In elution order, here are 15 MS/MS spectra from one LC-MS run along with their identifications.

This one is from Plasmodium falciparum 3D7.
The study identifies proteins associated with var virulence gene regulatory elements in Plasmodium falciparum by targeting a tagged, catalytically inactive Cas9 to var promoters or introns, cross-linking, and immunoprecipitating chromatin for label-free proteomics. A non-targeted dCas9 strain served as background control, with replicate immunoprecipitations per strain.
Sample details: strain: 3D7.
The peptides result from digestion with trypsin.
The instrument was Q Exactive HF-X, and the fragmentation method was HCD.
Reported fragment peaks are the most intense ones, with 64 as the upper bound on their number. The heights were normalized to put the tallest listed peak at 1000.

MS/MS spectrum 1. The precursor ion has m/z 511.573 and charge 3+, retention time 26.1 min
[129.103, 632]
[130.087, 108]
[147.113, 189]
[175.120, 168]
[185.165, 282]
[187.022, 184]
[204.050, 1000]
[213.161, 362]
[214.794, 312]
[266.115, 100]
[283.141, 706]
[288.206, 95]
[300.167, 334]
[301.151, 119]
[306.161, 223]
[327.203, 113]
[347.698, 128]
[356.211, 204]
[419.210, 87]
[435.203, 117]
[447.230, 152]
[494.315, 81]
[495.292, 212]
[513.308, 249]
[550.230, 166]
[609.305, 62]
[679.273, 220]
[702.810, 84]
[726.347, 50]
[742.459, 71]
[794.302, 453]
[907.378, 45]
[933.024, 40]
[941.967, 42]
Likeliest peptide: KDREPIDEDEMR [99%]
Bonds covered: 8 of 11 | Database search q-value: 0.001 | Neutral mass: 1531.697 Da
Assigned peaks: 175.120 -> y1; 306.161 -> y2; 419.210 -> b7-NH3++; 435.203 -> y3; 550.230 -> y4; 609.305 -> b5-NH3; 679.273 -> y5; 702.810 -> y11++; 794.302 -> y6; 907.378 -> y7

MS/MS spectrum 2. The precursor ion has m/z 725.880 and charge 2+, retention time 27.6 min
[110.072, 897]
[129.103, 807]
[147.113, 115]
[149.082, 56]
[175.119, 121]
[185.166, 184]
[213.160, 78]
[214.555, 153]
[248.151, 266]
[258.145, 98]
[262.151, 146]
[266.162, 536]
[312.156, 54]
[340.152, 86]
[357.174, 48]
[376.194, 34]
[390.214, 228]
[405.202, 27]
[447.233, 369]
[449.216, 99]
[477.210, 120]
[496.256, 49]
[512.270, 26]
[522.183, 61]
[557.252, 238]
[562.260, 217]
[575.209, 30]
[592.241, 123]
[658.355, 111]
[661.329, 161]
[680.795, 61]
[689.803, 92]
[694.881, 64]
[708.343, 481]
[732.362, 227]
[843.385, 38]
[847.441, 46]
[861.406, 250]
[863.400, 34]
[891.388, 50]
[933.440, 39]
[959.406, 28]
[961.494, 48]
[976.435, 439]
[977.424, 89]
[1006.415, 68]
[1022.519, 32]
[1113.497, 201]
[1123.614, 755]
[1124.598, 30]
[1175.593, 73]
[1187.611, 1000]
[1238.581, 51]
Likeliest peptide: VITDFRDKAEEK [90%]
Bonds covered: 6 of 11 | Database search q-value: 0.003 | Neutral mass: 1449.745 Da
Assigned peaks: 129.103 -> y1-H2O; 147.113 -> y1; 185.166 -> a2; 213.160 -> b2; 258.145 -> y2-H2O; 405.202 -> y3; 847.441 -> b7; 1022.519 -> y8; 1175.593 -> b10; 1238.581 -> y10

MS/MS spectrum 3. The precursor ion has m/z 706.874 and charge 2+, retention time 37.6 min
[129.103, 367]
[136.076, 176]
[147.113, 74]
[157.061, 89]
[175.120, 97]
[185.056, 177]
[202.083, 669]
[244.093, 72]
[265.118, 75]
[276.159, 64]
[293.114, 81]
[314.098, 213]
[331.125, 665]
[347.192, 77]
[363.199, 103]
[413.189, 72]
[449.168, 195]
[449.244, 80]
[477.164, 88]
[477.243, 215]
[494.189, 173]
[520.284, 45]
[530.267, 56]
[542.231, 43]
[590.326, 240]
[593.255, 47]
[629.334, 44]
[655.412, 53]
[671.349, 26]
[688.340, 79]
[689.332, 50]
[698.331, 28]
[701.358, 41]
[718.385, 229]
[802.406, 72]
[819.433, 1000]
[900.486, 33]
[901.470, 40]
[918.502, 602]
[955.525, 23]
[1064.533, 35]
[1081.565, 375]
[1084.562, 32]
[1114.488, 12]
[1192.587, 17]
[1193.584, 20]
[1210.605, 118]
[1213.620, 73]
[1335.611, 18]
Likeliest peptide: AKEENLVVYGYK [90%]
Bonds covered: 7 of 11 | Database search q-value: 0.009 | Neutral mass: 1411.733 Da
Assigned peaks: 129.103 -> y1-H2O; 136.076 -> imm Y; 147.113 -> y1; 530.267 -> y4; 629.334 -> y5; 671.349 -> y11++; 955.525 -> y8; 1084.562 -> y9; 1213.620 -> y10

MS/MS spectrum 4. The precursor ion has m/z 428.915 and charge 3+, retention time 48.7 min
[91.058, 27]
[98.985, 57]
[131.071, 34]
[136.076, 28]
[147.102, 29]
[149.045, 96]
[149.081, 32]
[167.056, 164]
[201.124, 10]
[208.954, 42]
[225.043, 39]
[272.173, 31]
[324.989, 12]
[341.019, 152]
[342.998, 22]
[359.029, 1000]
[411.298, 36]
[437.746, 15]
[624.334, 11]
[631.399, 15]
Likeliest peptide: ISPLHLTQFTK [90%]
Bonds covered: 3 of 10 | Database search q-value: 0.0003 | Neutral mass: 1283.723 Da
Assigned peaks: 201.124 -> b2; 437.746 -> y7++; 624.334 -> y5

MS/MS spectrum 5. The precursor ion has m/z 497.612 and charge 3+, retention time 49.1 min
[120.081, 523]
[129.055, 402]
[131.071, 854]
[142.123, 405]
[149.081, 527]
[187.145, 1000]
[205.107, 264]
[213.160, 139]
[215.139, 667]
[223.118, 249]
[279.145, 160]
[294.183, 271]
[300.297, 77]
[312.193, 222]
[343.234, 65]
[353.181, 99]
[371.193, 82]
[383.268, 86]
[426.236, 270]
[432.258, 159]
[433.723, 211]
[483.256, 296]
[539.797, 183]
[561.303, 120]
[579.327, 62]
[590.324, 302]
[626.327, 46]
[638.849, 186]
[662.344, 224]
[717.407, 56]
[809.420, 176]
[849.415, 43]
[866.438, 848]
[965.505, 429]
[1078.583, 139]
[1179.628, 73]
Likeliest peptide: LTPTLVGFTEKER [99%]
Bonds covered: 9 of 12 | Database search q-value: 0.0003 | Neutral mass: 1489.814 Da
Assigned peaks: 120.081 -> imm F; 187.145 -> a2; 213.160 -> int(LV); 215.139 -> b2; 294.183 -> b3-H2O; 312.193 -> b3; 426.236 -> y11+++; 432.258 -> y3; 433.723 -> y7++; 483.256 -> y8++; 539.797 -> y9++; 561.303 -> y4; 590.324 -> y10++; 638.849 -> y11++; 662.344 -> y5; 809.420 -> y6; 849.415 -> y7-NH3; 866.438 -> y7; 965.505 -> y8; 1078.583 -> y9; 1179.628 -> y10

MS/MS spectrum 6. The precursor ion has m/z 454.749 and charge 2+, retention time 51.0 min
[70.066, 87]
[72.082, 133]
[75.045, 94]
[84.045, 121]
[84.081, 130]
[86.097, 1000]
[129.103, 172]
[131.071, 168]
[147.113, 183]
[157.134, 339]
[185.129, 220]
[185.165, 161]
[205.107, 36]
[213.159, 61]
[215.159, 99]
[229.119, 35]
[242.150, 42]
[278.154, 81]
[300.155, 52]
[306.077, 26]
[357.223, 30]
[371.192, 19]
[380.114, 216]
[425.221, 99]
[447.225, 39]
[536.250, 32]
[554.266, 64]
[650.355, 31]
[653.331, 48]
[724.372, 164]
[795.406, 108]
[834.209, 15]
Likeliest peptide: LAAVEFMK [99%]
Bonds covered: 7 of 7 | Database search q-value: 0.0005 | Neutral mass: 907.483 Da
Assigned peaks: 72.082 -> imm V; 84.045 -> imm E-H2O; 84.081 -> imm K-NH3; 86.097 -> imm L/I; 129.103 -> y1-H2O; 147.113 -> y1; 157.134 -> a2; 185.129 -> b2; 229.119 -> int(VE); 242.150 -> int(AAV); 278.154 -> y2; 300.155 -> int(AVE); 371.192 -> int(AAVE); 425.221 -> y3; 447.225 -> int(AVEF); 536.250 -> y4-H2O; 554.266 -> y4; 653.331 -> y5; 724.372 -> y6; 795.406 -> y7

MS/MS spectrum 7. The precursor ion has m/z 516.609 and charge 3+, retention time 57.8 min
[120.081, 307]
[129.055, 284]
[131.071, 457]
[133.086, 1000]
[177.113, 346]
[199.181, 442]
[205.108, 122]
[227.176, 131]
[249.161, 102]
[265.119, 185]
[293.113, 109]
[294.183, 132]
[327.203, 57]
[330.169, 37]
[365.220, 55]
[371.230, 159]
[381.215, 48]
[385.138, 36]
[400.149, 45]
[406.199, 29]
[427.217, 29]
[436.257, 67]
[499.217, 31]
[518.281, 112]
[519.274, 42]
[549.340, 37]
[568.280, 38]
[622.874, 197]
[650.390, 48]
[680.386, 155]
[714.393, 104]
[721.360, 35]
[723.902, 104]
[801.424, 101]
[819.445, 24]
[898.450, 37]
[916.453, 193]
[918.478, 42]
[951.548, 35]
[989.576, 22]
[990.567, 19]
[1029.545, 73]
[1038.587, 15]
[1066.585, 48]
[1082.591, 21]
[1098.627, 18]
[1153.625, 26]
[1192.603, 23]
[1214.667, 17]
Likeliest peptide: IIEYIDSPVHFSK [99%]
Bonds covered: 8 of 12 | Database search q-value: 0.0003 | Neutral mass: 1546.805 Da
Assigned peaks: 120.081 -> imm F; 199.181 -> a2; 227.176 -> b2; 381.215 -> y3; 406.199 -> int(IEY); 518.281 -> y4; 519.274 -> b4; 714.393 -> y6; 801.424 -> y7; 898.450 -> y8-H2O; 916.453 -> y8; 1029.545 -> y9; 1192.603 -> y10

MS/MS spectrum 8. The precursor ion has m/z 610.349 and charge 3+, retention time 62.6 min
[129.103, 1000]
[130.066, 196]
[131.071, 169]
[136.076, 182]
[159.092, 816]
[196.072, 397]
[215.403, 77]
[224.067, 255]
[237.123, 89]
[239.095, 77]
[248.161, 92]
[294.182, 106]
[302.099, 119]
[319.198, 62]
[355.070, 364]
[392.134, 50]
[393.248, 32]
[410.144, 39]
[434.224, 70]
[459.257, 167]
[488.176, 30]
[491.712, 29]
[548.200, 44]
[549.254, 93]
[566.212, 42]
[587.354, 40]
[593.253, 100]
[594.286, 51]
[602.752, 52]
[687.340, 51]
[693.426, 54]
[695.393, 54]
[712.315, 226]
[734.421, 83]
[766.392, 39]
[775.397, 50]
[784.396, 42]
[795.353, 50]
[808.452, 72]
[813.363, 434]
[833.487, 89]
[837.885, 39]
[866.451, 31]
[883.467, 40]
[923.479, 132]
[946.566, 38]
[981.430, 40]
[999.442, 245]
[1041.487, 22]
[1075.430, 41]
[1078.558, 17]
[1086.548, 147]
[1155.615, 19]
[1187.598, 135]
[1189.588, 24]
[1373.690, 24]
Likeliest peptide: (ac)-MLKNPGTVLVFKPNTK [90%]
Bonds covered: 7 of 15 | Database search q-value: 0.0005 | Neutral mass: 1828.025 Da
Assigned peaks: 129.103 -> y1-H2O; 248.161 -> y2; 294.182 -> y5++; 459.257 -> y4; 587.354 -> y5; 734.421 -> y6; 766.392 -> b7-H2O; 784.396 -> b7; 833.487 -> y7; 866.451 -> b8-NH3; 883.467 -> b8; 946.566 -> y8

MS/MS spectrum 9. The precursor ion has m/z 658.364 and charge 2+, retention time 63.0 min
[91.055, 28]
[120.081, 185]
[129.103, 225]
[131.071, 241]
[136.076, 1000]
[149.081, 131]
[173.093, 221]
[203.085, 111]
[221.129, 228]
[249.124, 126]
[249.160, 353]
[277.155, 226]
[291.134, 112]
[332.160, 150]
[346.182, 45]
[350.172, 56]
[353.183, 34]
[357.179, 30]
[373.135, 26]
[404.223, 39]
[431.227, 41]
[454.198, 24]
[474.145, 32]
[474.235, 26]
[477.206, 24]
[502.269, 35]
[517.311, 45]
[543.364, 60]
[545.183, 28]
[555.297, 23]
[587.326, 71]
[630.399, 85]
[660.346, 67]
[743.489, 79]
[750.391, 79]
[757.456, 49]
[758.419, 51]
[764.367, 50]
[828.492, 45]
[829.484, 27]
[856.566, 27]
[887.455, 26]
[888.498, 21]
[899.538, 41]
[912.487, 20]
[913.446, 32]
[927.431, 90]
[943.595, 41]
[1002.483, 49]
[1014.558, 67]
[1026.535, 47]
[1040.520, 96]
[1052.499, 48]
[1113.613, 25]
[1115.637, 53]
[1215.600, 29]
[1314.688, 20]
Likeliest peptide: AEGDSLILLQTR [90%]
Bonds covered: 7 of 11 | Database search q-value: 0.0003 | Neutral mass: 1314.713 Da
Assigned peaks: 173.093 -> a2; 373.135 -> b4; 404.223 -> y3; 517.311 -> y4; 630.399 -> y5; 743.489 -> y6; 856.566 -> y7; 912.487 -> b9; 943.595 -> y8; 1115.637 -> y10

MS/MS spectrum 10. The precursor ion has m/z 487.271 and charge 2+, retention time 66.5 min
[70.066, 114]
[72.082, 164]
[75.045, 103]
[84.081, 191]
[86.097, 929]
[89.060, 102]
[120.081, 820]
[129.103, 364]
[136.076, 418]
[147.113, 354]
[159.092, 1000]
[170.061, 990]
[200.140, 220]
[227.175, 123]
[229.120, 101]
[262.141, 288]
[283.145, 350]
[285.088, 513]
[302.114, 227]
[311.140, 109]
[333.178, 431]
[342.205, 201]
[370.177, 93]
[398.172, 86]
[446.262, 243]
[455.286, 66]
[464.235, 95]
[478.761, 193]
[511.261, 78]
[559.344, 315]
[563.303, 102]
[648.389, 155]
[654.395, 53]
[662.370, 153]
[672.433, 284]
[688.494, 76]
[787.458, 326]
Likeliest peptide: WDILIADK [99%]
Bonds covered: 7 of 7 | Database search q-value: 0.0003 | Neutral mass: 972.527 Da
Assigned peaks: 84.081 -> imm K-NH3; 86.097 -> imm L/I; 129.103 -> y1-H2O; 147.113 -> y1; 159.092 -> imm W; 227.175 -> int(IL); 229.120 -> int(DI); 262.141 -> y2; 302.114 -> b2; 333.178 -> y3; 342.205 -> int(DIL); 446.262 -> y4; 455.286 -> int(DILI); 478.761 -> parent-NH3++; 559.344 -> y5; 672.433 -> y6; 787.458 -> y7

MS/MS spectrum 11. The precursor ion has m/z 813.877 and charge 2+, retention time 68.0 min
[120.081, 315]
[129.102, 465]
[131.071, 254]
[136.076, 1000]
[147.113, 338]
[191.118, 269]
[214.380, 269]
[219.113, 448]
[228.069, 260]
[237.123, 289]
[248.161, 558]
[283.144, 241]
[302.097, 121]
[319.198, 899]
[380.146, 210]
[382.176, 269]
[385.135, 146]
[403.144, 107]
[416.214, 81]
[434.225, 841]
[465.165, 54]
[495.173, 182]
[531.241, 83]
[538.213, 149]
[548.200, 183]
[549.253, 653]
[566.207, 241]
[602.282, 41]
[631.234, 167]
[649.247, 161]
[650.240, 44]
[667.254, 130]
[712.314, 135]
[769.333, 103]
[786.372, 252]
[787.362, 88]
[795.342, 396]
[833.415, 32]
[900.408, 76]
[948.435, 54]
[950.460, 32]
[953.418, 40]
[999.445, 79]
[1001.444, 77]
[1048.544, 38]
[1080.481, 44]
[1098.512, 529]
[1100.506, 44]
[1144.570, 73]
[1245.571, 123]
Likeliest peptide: AFYFPTNPSYYEK [99%]
Bonds covered: 8 of 12 | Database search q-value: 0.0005 | Neutral mass: 1625.739 Da
Assigned peaks: 120.081 -> imm F; 129.102 -> y1-H2O; 136.076 -> imm Y; 147.113 -> y1; 191.118 -> a2; 219.113 -> b2; 382.176 -> b3; 602.282 -> y4; 769.333 -> y6-NH3; 786.372 -> y6; 900.408 -> y7; 1001.444 -> y8; 1098.512 -> y9; 1245.571 -> y10

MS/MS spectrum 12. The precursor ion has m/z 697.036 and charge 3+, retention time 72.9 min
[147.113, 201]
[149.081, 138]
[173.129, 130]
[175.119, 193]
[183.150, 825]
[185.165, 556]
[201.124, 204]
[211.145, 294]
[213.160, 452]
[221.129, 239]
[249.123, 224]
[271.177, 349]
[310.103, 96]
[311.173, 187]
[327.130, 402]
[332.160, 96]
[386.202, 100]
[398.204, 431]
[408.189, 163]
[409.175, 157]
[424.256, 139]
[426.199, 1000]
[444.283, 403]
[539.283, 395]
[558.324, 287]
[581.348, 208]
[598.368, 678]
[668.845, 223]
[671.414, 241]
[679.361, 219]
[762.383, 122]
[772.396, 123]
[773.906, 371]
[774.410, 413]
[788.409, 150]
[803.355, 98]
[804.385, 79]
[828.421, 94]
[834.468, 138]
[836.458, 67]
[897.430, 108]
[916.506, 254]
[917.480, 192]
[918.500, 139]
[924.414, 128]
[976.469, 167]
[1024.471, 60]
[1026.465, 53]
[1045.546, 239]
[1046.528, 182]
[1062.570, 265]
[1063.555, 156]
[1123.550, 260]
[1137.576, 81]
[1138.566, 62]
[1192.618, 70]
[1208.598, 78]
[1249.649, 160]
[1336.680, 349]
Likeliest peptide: VILASDNNSINNYINPLSK [90%]
Bonds covered: 7 of 18 | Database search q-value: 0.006 | Neutral mass: 2088.086 Da
Assigned peaks: 147.113 -> y1; 185.165 -> a2; 213.160 -> b2; 444.283 -> y4; 558.324 -> y5; 671.414 -> y6; 834.468 -> y7; 897.430 -> b9-NH3; 1045.546 -> y9-NH3; 1062.570 -> y9

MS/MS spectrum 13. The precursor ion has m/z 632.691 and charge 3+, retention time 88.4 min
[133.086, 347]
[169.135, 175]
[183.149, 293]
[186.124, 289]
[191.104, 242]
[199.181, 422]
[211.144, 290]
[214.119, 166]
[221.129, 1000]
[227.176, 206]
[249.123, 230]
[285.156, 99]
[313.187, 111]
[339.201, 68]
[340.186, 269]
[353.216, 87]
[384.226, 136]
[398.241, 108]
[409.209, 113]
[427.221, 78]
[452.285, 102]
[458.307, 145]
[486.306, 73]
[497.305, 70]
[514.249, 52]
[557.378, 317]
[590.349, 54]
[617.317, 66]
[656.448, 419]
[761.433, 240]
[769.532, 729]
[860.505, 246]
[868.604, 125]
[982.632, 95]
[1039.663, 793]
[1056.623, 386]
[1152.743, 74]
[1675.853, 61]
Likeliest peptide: NVVGEVEIPVVFQTPIR [90%]
Bonds covered: 6 of 16 | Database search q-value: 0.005 | Neutral mass: 1895.051 Da
Assigned peaks: 186.124 -> a2; 214.119 -> b2; 313.187 -> b3; 486.306 -> y4; 761.433 -> y6; 860.505 -> y7; 1056.623 -> y9
Further peaks fit a co-eluting peptide: LLGNVLVVVLAR, 2+, precursor 633.42. Ions: 227.176 -> b2; 398.241 -> b4; 458.307 -> y4; 557.378 -> y5; 656.448 -> y6; 769.532 -> y7; 868.604 -> y8; 1039.663 -> y10; 1152.743 -> y11

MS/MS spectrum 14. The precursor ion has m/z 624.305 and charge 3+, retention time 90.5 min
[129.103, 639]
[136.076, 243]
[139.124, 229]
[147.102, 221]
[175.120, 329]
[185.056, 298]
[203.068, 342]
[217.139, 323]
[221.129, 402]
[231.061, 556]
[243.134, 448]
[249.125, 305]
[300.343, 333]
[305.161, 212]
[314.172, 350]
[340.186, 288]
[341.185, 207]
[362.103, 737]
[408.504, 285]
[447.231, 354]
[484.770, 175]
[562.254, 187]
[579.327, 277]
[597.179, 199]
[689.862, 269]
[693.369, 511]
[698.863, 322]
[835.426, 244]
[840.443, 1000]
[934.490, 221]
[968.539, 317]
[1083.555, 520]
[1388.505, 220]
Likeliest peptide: DDMLEAIDKFNGSIFR [99%]
Bonds covered: 9 of 15 | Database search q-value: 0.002 | Neutral mass: 1869.893 Da
Assigned peaks: 175.120 -> y1; 203.068 -> a2; 231.061 -> b2; 243.134 -> int(LE); 305.161 -> y2-NH3; 314.172 -> int(LEA); 362.103 -> b3; 484.770 -> y8++; 579.327 -> y5; 689.862 -> y12-H2O++; 693.369 -> y6; 698.863 -> y12++; 840.443 -> y7; 968.539 -> y8; 1083.555 -> y9

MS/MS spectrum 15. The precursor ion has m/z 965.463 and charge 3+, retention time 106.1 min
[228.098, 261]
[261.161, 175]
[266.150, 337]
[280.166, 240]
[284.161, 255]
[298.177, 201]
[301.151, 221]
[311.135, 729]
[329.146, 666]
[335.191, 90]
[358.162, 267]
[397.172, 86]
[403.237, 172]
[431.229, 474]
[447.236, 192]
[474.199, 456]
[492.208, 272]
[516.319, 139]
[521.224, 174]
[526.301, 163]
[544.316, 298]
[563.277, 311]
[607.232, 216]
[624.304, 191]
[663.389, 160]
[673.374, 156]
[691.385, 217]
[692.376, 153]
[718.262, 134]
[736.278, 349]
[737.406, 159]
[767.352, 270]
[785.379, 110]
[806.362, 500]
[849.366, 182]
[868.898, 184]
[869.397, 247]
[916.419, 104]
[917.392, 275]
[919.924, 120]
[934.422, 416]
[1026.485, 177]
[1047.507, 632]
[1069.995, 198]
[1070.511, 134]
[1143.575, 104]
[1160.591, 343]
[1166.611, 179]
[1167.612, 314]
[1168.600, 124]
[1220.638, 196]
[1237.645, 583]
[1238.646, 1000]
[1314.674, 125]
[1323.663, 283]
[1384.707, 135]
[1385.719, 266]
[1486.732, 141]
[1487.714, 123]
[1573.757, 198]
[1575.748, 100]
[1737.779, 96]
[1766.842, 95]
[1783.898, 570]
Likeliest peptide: (ac)-ANTYDELYVPLSYYILQNEGGNTSK [99%]
Bonds covered: 16 of 24 | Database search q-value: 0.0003 | Neutral mass: 2893.367 Da
Assigned peaks: 228.098 -> b2; 280.166 -> int(PLS-H2O); 298.177 -> int(PLS); 301.151 -> a3; 311.135 -> b3-H2O; 329.146 -> b3; 335.191 -> y3; 358.162 -> int(DEL); 431.229 -> y4-H2O; 474.199 -> b4-H2O; 492.208 -> b4; 521.224 -> int(YDEL); 563.277 -> y6; 607.232 -> b5; 624.304 -> int(PLSYY); 718.262 -> b6-H2O; 736.278 -> b6; 806.362 -> y8; 849.366 -> b7; 916.419 -> y9-H2O; 917.392 -> y9-NH3; 934.422 -> y9; 1047.507 -> y10; 1143.575 -> y11-NH3; 1160.591 -> y11; 1323.663 -> y12; 1486.732 -> y13; 1573.757 -> y14; 1766.842 -> y16-NH3; 1783.898 -> y16